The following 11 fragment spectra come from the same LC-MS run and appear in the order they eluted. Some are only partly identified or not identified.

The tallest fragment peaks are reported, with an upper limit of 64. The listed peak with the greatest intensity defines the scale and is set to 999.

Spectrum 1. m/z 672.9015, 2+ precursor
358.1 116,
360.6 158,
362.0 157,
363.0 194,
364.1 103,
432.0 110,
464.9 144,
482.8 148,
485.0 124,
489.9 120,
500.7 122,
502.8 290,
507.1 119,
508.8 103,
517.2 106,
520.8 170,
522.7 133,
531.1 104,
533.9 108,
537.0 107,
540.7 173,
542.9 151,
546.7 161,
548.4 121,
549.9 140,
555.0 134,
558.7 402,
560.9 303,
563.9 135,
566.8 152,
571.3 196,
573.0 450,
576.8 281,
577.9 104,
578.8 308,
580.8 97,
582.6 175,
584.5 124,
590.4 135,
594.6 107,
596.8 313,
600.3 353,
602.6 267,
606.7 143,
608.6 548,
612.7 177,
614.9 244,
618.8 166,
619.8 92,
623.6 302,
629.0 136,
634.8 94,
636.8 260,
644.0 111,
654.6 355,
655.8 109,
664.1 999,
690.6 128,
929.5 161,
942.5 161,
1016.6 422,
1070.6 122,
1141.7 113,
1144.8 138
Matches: none found

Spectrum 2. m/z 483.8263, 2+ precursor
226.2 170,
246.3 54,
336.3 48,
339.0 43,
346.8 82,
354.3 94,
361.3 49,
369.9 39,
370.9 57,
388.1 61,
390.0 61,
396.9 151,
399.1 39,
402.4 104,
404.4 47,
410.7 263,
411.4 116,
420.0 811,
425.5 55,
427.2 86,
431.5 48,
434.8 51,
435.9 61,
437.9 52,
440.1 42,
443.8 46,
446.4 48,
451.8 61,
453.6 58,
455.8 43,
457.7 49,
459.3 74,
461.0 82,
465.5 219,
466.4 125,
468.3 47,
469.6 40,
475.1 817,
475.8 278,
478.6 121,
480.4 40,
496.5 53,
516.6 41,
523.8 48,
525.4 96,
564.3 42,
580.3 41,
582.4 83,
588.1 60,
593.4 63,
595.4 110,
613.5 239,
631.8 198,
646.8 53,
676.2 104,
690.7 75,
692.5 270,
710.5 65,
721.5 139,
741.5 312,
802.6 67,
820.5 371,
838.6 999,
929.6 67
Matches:
* KPKKPAAVK 0.85
Modifications: none
Share of listed intensity explained: 54%
Bond coverage: 5 of 8
Taxon: Pogona vitticeps
Order taken from the database: K4-A7
Annotation: 226.2 -> b2, 246.3 -> y2, 336.3 -> b3-18, 354.3 -> b3, 420.0 -> y8^2+, 468.3 -> y5-17, 475.1 -> prec-18^2+, 475.8 -> prec-17^2+, 595.4 -> y6-18, 613.5 -> y6, 721.5 -> b7, 741.5 -> y7, 802.6 -> b8-18, 820.5 -> b8, 838.6 -> y8

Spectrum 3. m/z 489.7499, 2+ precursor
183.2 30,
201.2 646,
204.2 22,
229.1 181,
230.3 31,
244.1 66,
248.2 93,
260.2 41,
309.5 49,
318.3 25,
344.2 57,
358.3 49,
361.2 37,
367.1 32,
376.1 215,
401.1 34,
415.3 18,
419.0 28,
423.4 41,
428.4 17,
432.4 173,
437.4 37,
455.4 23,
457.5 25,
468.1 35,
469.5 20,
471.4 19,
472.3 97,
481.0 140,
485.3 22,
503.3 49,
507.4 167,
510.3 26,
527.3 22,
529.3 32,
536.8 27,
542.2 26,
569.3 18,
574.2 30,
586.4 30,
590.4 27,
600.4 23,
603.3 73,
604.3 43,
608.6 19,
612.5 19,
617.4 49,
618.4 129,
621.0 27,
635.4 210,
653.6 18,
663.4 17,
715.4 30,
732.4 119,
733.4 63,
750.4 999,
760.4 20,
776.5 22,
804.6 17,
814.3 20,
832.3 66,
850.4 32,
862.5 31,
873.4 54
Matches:
* DLDQMKTK 0.99
Modifications: none
Share of listed intensity explained: 72%
Bond coverage: 7 of 7
Taxon: Pogona vitticeps
Order taken from the database: none
Annotation: 201.2 -> a2, 229.1 -> b2, 248.2 -> y2, 344.2 -> b3, 358.3 -> y3-18, 376.1 -> y6^2+, 432.4 -> y7^2+, 472.3 -> b4, 481.0 -> prec-18^2+, 507.4 -> y4, 603.3 -> b5, 617.4 -> y5-18, 618.4 -> y5-17, 635.4 -> y5, 732.4 -> y6-18, 750.4 -> y6, 814.3 -> b7-18, 832.3 -> b7

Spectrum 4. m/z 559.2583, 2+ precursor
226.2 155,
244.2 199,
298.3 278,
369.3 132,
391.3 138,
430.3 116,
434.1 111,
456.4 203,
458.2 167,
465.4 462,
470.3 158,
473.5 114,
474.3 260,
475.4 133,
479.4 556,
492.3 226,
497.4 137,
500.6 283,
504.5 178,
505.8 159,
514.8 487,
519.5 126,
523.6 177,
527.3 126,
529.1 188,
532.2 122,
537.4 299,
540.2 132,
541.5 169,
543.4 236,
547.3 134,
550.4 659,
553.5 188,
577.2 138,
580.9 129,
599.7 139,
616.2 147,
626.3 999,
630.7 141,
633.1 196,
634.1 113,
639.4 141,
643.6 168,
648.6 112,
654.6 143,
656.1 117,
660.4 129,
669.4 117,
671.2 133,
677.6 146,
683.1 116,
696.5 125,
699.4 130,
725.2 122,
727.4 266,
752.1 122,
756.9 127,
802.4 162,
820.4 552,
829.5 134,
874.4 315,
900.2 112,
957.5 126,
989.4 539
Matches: no reliable match

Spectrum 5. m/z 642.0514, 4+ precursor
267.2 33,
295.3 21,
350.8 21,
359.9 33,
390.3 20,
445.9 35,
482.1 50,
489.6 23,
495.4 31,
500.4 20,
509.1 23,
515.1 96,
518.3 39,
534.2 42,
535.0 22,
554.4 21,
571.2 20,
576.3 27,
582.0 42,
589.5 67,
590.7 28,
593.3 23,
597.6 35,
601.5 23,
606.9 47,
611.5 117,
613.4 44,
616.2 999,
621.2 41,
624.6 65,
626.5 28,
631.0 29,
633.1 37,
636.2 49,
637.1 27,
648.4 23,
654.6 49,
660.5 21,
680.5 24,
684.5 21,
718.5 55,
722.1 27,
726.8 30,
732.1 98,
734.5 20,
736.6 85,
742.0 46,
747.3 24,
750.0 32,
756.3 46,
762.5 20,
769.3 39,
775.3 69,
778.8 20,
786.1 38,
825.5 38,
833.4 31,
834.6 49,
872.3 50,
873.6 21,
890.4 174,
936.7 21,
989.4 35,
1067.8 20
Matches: unassigned

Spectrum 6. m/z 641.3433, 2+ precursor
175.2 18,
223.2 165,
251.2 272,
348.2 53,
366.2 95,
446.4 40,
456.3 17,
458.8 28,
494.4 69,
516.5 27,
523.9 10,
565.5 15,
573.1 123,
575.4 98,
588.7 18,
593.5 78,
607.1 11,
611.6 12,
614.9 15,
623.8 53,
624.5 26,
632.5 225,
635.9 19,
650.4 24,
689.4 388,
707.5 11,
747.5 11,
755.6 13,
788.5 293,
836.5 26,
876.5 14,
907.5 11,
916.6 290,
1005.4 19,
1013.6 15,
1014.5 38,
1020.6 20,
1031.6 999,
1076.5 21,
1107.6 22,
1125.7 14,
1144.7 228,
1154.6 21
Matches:
* HLSSFHRIER 0.55
Annotation: 175.2 -> y1, 223.2 -> a2, 251.2 -> b2, 516.5 -> y8^2+, 573.1 -> y9^2+, 632.5 -> prec-18^2+, 1013.6 -> y8-18, 1014.5 -> y8-17, 1031.6 -> y8, 1107.6 -> b9, 1144.7 -> y9

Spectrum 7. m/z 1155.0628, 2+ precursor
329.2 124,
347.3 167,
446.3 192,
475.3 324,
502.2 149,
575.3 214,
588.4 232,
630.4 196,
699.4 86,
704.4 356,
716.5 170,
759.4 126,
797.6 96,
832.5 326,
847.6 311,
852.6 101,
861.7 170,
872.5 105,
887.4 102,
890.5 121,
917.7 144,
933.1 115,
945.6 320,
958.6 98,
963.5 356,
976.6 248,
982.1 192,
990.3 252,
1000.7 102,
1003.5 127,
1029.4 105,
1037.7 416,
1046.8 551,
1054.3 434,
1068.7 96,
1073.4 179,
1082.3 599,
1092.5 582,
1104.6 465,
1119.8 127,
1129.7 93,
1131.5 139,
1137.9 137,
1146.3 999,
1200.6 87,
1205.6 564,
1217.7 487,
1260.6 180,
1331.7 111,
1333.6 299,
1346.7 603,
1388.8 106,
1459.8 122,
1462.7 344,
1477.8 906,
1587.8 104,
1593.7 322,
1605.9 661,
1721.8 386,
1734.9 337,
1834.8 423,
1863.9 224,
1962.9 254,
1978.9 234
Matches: not identified

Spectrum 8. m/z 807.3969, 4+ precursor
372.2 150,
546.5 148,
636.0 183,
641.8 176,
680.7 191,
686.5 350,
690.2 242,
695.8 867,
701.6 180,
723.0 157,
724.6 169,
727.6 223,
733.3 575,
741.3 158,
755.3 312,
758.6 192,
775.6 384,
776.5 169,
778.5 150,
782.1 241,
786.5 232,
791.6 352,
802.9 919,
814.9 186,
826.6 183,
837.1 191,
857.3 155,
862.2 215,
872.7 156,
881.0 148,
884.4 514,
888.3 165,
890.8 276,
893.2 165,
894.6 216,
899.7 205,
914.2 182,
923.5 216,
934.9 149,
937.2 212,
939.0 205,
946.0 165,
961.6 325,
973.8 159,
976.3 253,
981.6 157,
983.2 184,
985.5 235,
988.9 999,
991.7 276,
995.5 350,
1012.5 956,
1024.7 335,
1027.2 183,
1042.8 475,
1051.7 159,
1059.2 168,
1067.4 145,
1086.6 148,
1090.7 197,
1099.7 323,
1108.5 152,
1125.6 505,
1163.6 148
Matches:
* QKC(+57.02)LEGAGHKYKPTPENYLQEC(+57.02)TLYAK 0.90
Modifications: carbamidomethylation on C3 and carbamidomethylation on C22
Share of listed intensity explained: 23%
Bond coverage: 7 of 26
Taxon: Pogona vitticeps
Order taken from the database: Q1-H9, K10-K12, P13-T14, P15-Y18, C22-K27
Annotation: 755.3 -> y6, 802.9 -> prec-18^4+, 814.9 -> y13^2+, 884.4 -> y7, 914.2 -> y15^2+, 981.6 -> b9, 1012.5 -> y8, 1051.7 -> b18^2+, 1108.5 -> b19^2+ or y9-17, 1125.6 -> y9

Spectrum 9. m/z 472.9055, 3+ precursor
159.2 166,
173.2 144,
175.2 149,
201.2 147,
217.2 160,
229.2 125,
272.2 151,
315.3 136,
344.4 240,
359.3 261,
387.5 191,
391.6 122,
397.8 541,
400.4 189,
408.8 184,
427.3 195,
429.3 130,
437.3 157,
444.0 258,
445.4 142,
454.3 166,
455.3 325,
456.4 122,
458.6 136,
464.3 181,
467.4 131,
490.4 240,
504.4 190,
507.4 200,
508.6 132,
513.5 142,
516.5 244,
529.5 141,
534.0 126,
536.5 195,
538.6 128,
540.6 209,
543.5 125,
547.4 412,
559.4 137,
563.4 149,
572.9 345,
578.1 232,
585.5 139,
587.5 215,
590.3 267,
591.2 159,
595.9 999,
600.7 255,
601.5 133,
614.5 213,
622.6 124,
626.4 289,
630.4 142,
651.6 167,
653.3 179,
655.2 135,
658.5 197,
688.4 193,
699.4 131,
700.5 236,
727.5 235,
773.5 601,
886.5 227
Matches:
* TDGAWIFGEHKR 0.70
Annotation: 159.2 -> W immonium, 175.2 -> y1, 217.2 -> b2, 387.5 -> y6^2+ or b7-18^2+, 444.0 -> y7^2+, 626.4 -> y5, 658.5 -> y11^2+, 773.5 -> y6, 886.5 -> y7

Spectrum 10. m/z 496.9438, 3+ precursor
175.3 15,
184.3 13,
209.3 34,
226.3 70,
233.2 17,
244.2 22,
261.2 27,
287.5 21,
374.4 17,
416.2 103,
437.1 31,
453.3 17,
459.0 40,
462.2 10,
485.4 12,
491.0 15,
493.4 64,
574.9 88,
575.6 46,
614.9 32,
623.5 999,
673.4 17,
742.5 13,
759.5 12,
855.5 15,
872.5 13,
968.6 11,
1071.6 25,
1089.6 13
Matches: unassigned

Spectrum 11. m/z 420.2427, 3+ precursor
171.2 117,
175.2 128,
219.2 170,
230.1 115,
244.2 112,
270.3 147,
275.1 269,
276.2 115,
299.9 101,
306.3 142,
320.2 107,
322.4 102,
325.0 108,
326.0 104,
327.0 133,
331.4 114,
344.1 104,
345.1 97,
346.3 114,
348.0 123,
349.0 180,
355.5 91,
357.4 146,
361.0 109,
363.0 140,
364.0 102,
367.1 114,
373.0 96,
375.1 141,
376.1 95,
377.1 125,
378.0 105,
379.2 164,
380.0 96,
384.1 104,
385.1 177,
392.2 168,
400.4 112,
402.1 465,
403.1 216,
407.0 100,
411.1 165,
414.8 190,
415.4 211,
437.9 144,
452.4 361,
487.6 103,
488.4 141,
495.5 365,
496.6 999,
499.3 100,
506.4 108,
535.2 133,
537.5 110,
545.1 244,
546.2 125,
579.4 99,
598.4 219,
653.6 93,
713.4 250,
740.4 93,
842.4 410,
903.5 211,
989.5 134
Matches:
* GIVFEDVRVPK 0.90
Modifications: none
Share of listed intensity explained: 23%
Bond coverage: 7 of 10
Taxon: Pogona vitticeps
Order taken from the database: G1-I2, R8-V9, P10-K11
Annotation: 171.2 -> b2, 244.2 -> y2, 270.3 -> b3, 299.9 -> y5^2+, 331.4 -> b6^2+, 357.4 -> y6^2+, 495.5 -> y8^2+, 499.3 -> y4, 545.1 -> y9^2+, 598.4 -> y5, 713.4 -> y6, 842.4 -> y7, 989.5 -> y8

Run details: The sample is from Pogona vitticeps. Proteins were subjected to digestion with trypsin. Spectra were acquired on Orbitrap Fusion Lumos. Expect fragment mass errors of up to 0.5 m/z.